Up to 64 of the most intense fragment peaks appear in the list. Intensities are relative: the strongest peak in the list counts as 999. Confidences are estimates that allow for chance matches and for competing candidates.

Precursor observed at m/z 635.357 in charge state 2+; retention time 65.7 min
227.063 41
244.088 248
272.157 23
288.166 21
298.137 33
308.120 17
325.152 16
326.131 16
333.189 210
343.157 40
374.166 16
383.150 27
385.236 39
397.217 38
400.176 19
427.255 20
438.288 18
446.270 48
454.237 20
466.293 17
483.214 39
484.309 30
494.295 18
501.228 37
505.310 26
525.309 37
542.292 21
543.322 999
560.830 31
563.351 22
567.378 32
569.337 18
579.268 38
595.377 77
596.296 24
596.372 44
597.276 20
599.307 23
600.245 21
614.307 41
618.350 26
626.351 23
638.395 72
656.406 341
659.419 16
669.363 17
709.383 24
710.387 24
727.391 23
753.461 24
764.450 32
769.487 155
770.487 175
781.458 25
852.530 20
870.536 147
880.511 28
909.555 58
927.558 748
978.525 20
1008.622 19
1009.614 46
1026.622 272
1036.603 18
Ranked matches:
  DQVGTLLPLWK [secure]
Modifications: none
Chemical formula: C60H96N14O16
Theoretical neutral mass: 1268.7129 Da
Bond coverage: 8 of 10
Residues the ladder does not order: D1-Q2, W10-K11
Peaks accounted for:
y2: 333.189
y3: 446.270
y4: 543.322
y5: 656.406
y6: 769.487
y7: 870.536
y8: 927.558
y9: 1026.622
b2: 244.088
b3: 343.157
b4: 400.176
b5: 501.228
b6: 614.307
b7: 727.391
y4-18: 525.309
y7-18: 852.530
y7-17^2: 427.255
b2-17: 227.063
b3-17: 326.131
b4-17: 383.150
b5-18: 483.214
b6-18: 596.296
b6-17: 597.276
b7-18: 709.383
p-18^2: 626.351
internal-GTL: 272.157
internal-PLW: 397.217

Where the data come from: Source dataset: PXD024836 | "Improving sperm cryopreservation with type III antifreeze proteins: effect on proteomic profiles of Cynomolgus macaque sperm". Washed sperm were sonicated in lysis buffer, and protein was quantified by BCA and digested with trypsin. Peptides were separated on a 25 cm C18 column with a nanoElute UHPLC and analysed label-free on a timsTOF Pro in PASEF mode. Sample conditions: organism: Macaca fascicularis; material: sperm. Digestion: trypsin. The mass spectrometer used for acquisition was timsTOF Pro.